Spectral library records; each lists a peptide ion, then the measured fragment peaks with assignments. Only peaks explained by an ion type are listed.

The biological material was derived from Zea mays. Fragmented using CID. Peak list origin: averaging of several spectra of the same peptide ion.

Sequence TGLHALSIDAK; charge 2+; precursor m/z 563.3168
218.147 = 169 [y2]
381.218 = 298 [a4]
409.214 = 419 [b4]
427.733 = 426 [y8^2]
452.254 = 165 [a5]
480.248 = 518 [b5]
484.273 = 93 [y9^2]
533.284 = 270 [y5]
565.337 = 95 [a6]
593.332 = 338 [b6]
646.366 = 455 [y6]
662.349 = 156 [b7-H2O]
680.362 = 356 [b7]
717.404 = 999 [y7]
775.438 = 124 [b8-H2O]
854.461 = 548 [y8]
Match probability: 99%